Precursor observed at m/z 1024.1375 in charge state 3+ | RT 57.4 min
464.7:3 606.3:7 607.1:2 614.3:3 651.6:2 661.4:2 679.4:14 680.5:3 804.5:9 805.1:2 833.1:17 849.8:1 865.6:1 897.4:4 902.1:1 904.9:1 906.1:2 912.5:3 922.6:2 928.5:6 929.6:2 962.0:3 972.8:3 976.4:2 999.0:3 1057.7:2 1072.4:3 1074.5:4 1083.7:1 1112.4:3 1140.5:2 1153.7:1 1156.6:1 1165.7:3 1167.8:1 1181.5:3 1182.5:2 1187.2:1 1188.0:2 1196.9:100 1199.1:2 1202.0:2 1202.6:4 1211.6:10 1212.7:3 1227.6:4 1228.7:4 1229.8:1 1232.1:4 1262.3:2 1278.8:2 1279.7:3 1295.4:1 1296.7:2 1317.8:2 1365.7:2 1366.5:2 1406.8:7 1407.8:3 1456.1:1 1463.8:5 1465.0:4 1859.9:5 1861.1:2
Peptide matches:
1) GLP[+15.9949]GP[+15.9949]PGAP[+15.9949]GPQGFQGPP[+15.9949]GEPGEP[+15.9949]GGSGPMGPR - 35%
2) GLP[+15.9949]GPP[+15.9949]GAPGP[+15.9949]QGFQGPP[+15.9949]GEPGEP[+15.9949]GGSGPMGPR - 5%
These differ only in where the modification sits.
Fragment annotation, assuming the first:
464.7 3 unknown
606.3 7 y13++
607.1 2 unknown
614.3 3 y6
651.6 2 unknown
661.4 2 b8-H2O
679.4 14 b8
680.5 3 b8 M+1
804.5 9 y17++
805.1 2 unknown
833.1 17 y18++
849.8 1 unknown
865.6 1 unknown
897.4 4 unknown
902.1 1 unknown
904.9 1 unknown
906.1 2 unknown
912.5 3 unknown
922.6 2 unknown
928.5 6 unknown
929.6 2 unknown
962.0 3 unknown
972.8 3 unknown
976.4 2 unknown
999.0 3 unknown
1057.7 2 unknown
1072.4 3 unknown
1074.5 4 b12
1083.7 1 unknown
1112.4 3 unknown
1140.5 2 unknown
1153.7 1 unknown
1156.6 1 unknown
1165.7 3 unknown
1167.8 1 unknown
1181.5 3 unknown
1182.5 2 unknown
1187.2 1 unknown
1188.0 2 unknown
1196.9 100 y25++
1199.1 2 unknown
1202.0 2 unknown
1202.6 4 unknown
1211.6 10 y13
1212.7 3 y13 M+1
1227.6 4 unknown
1228.7 4 unknown
1229.8 1 unknown
1232.1 4 y26++
1262.3 2 unknown
1278.8 2 unknown
1279.7 3 unknown
1295.4 1 unknown
1296.7 2 unknown
1317.8 2 unknown
1365.7 2 y29++
1366.5 2 unknown
1406.8 7 b15
1407.8 3 b15 M+1
1456.1 1 unknown
1463.8 5 b16
1465.0 4 b16 M+1
1859.9 5 b20
1861.1 2 b20 M+1

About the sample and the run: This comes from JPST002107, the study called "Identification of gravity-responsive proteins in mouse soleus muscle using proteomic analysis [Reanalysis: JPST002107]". Organism of origin: Mus musculus. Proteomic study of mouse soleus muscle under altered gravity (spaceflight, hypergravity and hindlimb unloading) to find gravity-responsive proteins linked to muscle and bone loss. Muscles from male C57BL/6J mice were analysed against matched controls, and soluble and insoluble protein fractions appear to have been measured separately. Digestion enzyme: trypsin. Source instrument: LTQ Orbitrap Elite. Fragment m/z values are accurate only to about 0.5.